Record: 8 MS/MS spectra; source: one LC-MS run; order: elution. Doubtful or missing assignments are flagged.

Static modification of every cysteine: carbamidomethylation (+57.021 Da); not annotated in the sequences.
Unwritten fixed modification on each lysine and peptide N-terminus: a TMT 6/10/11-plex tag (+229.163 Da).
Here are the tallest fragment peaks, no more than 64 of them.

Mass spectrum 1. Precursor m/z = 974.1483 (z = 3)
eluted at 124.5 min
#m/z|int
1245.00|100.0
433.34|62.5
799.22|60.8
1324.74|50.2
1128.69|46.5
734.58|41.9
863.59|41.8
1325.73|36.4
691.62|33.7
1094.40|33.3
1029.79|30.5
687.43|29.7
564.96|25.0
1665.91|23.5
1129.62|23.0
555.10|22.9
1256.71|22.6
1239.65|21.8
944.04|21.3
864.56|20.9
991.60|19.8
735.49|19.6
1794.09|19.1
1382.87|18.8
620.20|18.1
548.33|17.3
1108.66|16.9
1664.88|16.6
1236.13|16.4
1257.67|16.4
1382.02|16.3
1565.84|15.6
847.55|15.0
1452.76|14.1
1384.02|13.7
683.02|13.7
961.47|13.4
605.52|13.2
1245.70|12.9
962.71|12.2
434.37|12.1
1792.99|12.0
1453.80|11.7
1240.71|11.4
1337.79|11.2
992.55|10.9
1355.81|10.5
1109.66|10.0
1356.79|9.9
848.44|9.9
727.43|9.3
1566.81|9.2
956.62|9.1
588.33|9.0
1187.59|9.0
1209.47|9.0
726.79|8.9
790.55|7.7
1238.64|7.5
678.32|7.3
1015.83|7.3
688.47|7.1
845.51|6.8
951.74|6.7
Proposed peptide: T[+27.9949]QTVCNFTDGALVQHQEWDGK (45%) or TQT[+27.9949]VCNFTDGALVQHQEWDGK (45%)
Localization is not certain.
What each peak is (first sequence): 1245.00 is b19++; 433.34 is y2; 799.22 is y12++; 1324.74 is b9; 1128.69 is y7; 734.58 is y4; 863.59 is y5; 1325.73 is b9 isotope; 691.62 is b10++; 1094.40 is b17++; 1029.79 is b16++; 687.43 is b4; 564.96 is y7++; 1129.62 is y7 isotope; 1256.71 is y8; 1239.65 is y8-NH3; 864.56 is y5 isotope; 991.60 is y6; 735.49 is y4 isotope; 548.33 is y3; 1108.66 is b7; 1664.88 is b13; 1257.67 is y8 isotope; 1565.84 is b12; 847.55 is b5; 1452.76 is b11; 961.47 is b6; 434.37 is y2 isotope; 1792.99 is b14; 1453.80 is b11 isotope; 1240.71 is y8-NH3 isotope; 1337.79 is y9-H2O; 992.55 is y6 isotope; 1355.81 is y9; 1109.66 is b7 isotope; 1356.79 is y9 isotope; 848.44 is b5 isotope; 1566.81 is b12 isotope; 956.62 is b15-H2O++; 588.33 is b3; 1238.64 is y8-H2O; 678.32 is y9++; 688.47 is b4 isotope; 845.51 is y5-H2O

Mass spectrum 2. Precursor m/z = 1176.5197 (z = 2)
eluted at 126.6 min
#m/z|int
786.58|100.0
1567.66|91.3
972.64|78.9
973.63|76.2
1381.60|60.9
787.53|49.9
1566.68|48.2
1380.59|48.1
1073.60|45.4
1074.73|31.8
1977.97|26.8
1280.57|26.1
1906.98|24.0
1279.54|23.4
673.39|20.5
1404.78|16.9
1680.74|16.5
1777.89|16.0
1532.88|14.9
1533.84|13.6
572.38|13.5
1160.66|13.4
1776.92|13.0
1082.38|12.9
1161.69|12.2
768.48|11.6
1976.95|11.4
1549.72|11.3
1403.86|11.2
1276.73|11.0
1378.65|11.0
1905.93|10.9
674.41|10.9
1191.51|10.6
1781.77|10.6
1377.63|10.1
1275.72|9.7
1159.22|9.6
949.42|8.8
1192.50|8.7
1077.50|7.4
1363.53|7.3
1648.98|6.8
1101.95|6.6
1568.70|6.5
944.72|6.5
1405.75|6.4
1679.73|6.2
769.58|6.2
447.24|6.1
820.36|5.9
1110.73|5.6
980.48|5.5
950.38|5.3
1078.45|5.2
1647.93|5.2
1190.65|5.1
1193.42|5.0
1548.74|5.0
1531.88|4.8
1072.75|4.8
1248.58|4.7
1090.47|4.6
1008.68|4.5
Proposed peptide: DNLTLWTSDQQ[+0.9840]DEEAGEGN (60%) or DNLTLWTSDQ[+0.9840]QDEEAGEGN (40%)
Localization is not certain.
Organism: Homo sapiens
What each peak is (first sequence): 786.58 is b5; 972.64 is b6; 787.53 is b5 isotope; 1566.68 is y14; 1380.59 is y13; 1073.60 is b7; 1074.73 is b7 isotope; 1279.54 is y12; 673.39 is b4; 1777.89 is b13 isotope; 1532.88 is b11; 1533.84 is b11 isotope; 572.38 is b3; 1160.66 is b8; 1776.92 is b13; 1161.69 is b8 isotope; 768.48 is b5-H2O; 1976.95 is b15; 1549.72 is y14-NH3; 1403.86 is b10; 1905.93 is b14; 674.41 is b4 isotope; 1275.72 is b9; 949.42 is y9; 1192.50 is y11; 1077.50 is y10; 1363.53 is y13-NH3; 944.72 is a6; 1679.73 is y15; 447.24 is y5; 820.36 is y8; 950.38 is y9 isotope; 1078.45 is y10 isotope; 1647.93 is b12; 1193.42 is y11 isotope; 1548.74 is y14-H2O

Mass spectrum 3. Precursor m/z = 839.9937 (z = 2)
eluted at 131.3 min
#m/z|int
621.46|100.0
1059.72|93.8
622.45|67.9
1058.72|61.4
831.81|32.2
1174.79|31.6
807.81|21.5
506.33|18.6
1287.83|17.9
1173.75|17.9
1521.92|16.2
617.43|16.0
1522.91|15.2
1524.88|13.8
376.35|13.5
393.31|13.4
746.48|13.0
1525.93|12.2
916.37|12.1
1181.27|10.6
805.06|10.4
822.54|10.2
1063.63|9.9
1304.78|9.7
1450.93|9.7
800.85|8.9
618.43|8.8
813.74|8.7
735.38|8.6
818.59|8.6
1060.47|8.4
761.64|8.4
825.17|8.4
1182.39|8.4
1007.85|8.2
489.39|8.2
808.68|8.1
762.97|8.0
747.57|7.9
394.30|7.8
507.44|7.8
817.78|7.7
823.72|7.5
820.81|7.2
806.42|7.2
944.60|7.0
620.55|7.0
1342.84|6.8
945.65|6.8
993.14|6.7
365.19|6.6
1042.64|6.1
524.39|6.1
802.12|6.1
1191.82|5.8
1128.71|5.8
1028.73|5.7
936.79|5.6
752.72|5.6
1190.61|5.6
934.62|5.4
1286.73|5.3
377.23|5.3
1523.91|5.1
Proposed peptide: YLN[+0.9840]NVVEQLK (85%) or YLNN[+0.9840]VVEQLK (10%)
Localization is not certain.
Molecular formula: C71[13C]8H129N15[15N]2O22; Precursor error: +1.3 ppm; Backbone bonds with an ion: 8 of 9; Organism: Homo sapiens
What each peak is (first sequence): 621.46 is b3; 1058.72 is y7; 506.33 is b2; 1173.75 is y8; 617.43 is y3; 376.35 is y1; 393.31 is b1; 746.48 is y4; 735.38 is b4; 489.39 is y2; 747.57 is y4 isotope; 507.44 is b2 isotope; 944.60 is y6; 365.19 is a1; 1190.61 is b8

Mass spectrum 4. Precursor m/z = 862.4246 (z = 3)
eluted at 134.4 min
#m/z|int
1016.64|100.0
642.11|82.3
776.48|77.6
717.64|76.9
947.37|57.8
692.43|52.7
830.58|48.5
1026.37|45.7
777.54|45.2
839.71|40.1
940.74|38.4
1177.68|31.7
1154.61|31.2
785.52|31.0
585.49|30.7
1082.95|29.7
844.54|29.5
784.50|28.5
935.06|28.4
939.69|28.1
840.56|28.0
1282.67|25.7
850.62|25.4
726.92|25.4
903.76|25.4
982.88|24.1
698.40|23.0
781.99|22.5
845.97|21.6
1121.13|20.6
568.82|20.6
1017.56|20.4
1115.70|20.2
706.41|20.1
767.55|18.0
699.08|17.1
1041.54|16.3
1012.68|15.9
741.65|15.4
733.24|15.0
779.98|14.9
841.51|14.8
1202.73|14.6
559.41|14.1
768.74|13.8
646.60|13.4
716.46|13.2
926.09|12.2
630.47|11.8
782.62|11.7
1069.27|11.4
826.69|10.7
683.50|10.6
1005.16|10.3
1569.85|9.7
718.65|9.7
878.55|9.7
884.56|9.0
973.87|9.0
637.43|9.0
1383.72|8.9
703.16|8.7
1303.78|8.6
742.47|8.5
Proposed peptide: TMM[+15.9949]ACGGSIQTSVN[+0.9840]ALSADVLGR (55%) or TM[+15.9949]MACGGSIQTSVN[+0.9840]ALSADVLGR (40%)
Localization is not certain.
Organism: Homo sapiens
What each peak is (first sequence): 1016.64 is y10; 642.11 is b10++; 776.48 is b13-H2O++; 717.64 is y7; 692.43 is b11++; 830.58 is y8; 1177.68 is b21++; 1154.61 is b9; 785.52 is b13++; 935.06 is b16++; 1282.67 is b10; 726.92 is b12-H2O++; 1121.13 is b20++; 1017.56 is y10 isotope; 1115.70 is y11; 1041.54 is b8; 1202.73 is y12; 559.41 is y5; 716.46 is y14++; 926.09 is b16-H2O++; 630.47 is y6; 683.50 is b11-H2O++; 1005.16 is b18-H2O++; 1569.85 is b13; 718.65 is y7 isotope; 878.55 is b15++; 884.56 is y9-NH3; 1383.72 is b11; 1303.78 is y13

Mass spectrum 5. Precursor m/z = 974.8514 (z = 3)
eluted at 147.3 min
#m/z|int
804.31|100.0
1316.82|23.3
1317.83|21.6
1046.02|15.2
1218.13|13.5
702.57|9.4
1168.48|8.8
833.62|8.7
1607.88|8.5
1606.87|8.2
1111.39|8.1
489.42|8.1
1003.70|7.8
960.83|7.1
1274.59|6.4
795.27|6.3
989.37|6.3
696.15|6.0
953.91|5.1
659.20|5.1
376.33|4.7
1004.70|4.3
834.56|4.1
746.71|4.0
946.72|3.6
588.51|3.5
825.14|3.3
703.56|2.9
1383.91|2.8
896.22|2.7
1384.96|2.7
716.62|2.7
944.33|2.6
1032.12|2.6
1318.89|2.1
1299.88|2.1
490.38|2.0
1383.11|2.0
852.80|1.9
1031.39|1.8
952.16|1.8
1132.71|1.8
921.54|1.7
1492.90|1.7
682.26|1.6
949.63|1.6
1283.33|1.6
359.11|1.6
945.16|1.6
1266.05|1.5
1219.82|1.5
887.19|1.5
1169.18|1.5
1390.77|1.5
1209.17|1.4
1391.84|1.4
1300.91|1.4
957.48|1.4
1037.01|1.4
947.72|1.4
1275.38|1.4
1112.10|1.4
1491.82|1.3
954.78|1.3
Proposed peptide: EKPSYD[-18.0106]TETDPSEGLMNVLK (35%) or EKPSYDT[-18.0106]ETDPSEGLMNVLK (20%) or EKPS[-18.0106]YDTETDPSEGLMNVLK (15%) or EKPSYDTET[-18.0106]DPSEGLMNVLK (5%)
Localization is not certain.
What each peak is (first sequence): 804.31 is b10++; 1316.82 is y10; 1317.83 is y10 isotope; 702.57 is y4; 1168.48 is b17++; 833.62 is y5; 1607.88 is b10 isotope; 1606.87 is b10; 1111.39 is b16++; 489.42 is y2; 1003.70 is y7; 960.83 is b13++; 696.15 is b8++; 659.20 is y10++; 376.33 is y1; 1004.70 is y7 isotope; 834.56 is y5 isotope; 746.71 is b9++; 946.72 is y6; 588.51 is y3; 703.56 is y4 isotope; 896.22 is b12++; 1299.88 is y10-NH3; 490.38 is y2 isotope; 1390.77 is b8; 1391.84 is b8 isotope; 1300.91 is y10-NH3 isotope; 947.72 is y6 isotope; 1491.82 is b9

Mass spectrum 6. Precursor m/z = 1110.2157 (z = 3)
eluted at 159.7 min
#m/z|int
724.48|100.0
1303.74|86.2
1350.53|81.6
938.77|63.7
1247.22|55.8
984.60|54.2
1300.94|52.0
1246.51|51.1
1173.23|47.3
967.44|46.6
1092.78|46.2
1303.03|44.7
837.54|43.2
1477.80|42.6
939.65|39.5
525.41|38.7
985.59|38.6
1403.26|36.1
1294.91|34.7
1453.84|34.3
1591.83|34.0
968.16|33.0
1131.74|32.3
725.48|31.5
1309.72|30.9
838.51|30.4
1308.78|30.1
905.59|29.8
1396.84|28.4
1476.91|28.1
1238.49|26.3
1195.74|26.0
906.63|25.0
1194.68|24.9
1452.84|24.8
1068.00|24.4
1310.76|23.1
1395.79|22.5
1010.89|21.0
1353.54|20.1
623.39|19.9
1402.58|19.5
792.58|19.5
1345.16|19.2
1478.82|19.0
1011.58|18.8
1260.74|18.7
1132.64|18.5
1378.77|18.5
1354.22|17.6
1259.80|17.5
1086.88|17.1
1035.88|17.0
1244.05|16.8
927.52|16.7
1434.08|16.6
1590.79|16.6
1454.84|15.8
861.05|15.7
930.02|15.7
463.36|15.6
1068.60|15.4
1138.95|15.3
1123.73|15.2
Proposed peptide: HSAPGLLSMANSGPSTN[+0.9840]GCQFFITCSK (85%) or HSAPGLLSMANSGPSTNGCQ[+0.9840]FFITCSK (10%)
Localization is not certain.
Molecular formula: C137[13C]8H228N36[15N]2O45S3; Precursor error: +4.8 ppm; Backbone bonds with an ion: 17 of 26; Organism: Homo sapiens
What each peak is (first sequence): 724.48 is y4; 984.60 is y6; 1246.51 is b22++; 1173.23 is b21++; 967.44 is y15++; 1303.03 is b23++; 837.54 is y5; 525.41 is b3; 985.59 is y6 isotope; 1591.83 is y11; 1131.74 is y7; 725.48 is y4 isotope; 1309.72 is b11 isotope; 1308.78 is b11; 905.59 is b7; 1476.91 is y10; 1194.68 is b10; 1452.84 is b13; 1068.00 is y17++; 1395.79 is b12; 1010.89 is y16++; 623.39 is y3; 792.58 is b6; 1132.64 is y7 isotope; 1378.77 is b12-NH3; 1259.80 is y8; 1035.88 is b19++; 1434.08 is b25++; 930.02 is y14-H2O++; 463.36 is y2; 1123.73 is b9

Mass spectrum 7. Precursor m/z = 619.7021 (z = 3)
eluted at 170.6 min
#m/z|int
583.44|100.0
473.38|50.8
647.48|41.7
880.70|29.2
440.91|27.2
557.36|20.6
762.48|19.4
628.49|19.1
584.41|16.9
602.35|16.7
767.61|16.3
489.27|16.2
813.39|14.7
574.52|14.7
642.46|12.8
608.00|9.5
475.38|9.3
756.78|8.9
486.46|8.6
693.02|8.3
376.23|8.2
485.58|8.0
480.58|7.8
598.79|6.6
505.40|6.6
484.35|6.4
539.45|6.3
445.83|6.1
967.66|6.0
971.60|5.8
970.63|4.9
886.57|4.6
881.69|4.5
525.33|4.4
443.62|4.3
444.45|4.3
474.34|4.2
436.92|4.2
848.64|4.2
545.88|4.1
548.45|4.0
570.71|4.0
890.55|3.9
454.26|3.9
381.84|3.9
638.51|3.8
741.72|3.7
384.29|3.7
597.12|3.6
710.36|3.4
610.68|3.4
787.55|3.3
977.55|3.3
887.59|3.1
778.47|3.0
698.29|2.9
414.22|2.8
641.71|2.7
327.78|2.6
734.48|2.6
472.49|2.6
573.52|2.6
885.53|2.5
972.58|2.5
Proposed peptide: TIIPLISQCT[+27.9949]PK (90%)
Molecular formula: C78[13C]8H147N17[15N]2O23S; Precursor error: -0.1 ppm; Backbone bonds with an ion: 8 of 11; Organism: Homo sapiens
What each peak is: 473.38 is y2; 880.70 is b6; 440.91 is b6++; 557.36 is b3; 762.48 is y4; 628.49 is b9++; 602.35 is y3 or y8++; 767.61 is b5; 489.27 is y6++; 475.38 is b7-H2O++; 693.02 is b10++; 376.23 is y1; 484.35 is b7++; 967.66 is b7; 881.69 is b6 isotope; 474.34 is y2 isotope; 545.88 is y7++; 890.55 is y5; 977.55 is y6

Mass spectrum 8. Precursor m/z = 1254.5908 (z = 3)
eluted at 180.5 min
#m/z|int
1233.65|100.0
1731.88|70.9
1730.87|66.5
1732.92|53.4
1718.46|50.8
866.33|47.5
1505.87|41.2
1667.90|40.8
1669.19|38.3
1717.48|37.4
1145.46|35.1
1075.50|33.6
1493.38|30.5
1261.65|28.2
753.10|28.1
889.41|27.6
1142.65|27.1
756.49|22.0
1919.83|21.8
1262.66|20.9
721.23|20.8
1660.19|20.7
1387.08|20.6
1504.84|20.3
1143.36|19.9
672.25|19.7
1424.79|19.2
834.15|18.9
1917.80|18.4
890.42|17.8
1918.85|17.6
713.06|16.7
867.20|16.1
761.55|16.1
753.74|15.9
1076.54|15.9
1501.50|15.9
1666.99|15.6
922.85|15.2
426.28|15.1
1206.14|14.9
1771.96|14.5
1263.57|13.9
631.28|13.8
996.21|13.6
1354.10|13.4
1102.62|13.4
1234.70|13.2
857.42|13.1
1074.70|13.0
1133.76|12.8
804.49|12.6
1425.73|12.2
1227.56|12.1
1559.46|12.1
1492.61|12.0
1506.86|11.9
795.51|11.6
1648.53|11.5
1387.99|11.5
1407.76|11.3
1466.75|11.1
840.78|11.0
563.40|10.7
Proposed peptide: VDSDDQWGEYSCVFLPEPM[+15.9949]GTANIQLHGPPR as its M+1 isotope (80%)
What each peak is: 1731.88 is y16 isotope; 1730.87 is y16; 866.33 is y16++; 1075.50 is b7; 1261.65 is b9; 753.10 is y14++; 889.41 is b6; 756.49 is b11++; 1262.66 is b9 isotope; 1504.84 is y14; 834.15 is y22+++; 1917.80 is b14; 890.42 is b6 isotope; 1918.85 is b14 isotope; 713.06 is b10++; 1076.54 is b7 isotope; 922.85 is y17++; 426.28 is y4; 631.28 is b9++ or y12++; 996.21 is y18++; 1102.62 is y10; 804.49 is y7; 1407.76 is y13; 563.40 is y5

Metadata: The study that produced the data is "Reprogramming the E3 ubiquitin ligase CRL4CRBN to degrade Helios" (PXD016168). Sampled organism(s): Homo sapiens. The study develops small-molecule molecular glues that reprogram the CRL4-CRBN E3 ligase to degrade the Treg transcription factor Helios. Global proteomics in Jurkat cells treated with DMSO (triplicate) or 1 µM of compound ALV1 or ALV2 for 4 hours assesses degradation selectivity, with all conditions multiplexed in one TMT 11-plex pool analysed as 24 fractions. Sample conditions: run type: fraction series; strain: Jurkat; material: cells; health: T-cell acute lymphoblastic leukemia cell line; time: 4 hours; tmt channels: vehicle (DMSO) x3, ALV1 1 µM, ALV2 1 µM; fraction: 16. Proteins were digested with trypsin. Note that the data were acquired on Orbitrap Fusion Lumos with CID fragmentation. Fragment masses are of low resolution, good to about 0.5 m/z.